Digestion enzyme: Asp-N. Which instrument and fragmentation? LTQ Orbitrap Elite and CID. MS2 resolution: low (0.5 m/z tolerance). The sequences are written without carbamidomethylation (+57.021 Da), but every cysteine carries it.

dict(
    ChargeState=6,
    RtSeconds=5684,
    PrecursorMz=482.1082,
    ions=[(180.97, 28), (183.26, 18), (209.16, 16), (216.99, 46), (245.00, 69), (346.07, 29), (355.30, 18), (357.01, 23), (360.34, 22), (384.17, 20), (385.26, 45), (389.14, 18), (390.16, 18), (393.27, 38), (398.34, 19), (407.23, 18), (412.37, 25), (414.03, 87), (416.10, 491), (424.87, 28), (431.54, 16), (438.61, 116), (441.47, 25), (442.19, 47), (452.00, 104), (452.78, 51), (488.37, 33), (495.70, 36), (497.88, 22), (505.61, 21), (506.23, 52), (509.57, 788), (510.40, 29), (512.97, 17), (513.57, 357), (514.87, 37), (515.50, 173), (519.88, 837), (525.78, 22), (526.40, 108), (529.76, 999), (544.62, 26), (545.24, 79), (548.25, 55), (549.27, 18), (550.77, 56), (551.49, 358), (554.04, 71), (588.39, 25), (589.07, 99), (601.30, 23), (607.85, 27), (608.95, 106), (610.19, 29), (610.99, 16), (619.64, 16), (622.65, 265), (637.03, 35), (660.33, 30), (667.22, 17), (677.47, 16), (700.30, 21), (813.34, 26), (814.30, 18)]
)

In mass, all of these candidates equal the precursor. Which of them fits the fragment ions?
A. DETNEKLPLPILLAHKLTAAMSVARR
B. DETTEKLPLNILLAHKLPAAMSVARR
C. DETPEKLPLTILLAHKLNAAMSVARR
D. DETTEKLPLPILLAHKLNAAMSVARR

DETPEKLPLTILLAHKLNAAMSVARR, labeled C.

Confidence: 0.99
Ion assignments:
m/z 588.39: y5+
m/z 608.95: y11++
m/z 513.57: y14+++
m/z 589.07: y16+++
m/z 622.65: y17+++
m/z 245.00: b2+
m/z 346.07: b3+
m/z 700.30: b6+
m/z 813.34: b7+
m/z 385.26: y3-NH3+
m/z 216.99: a2+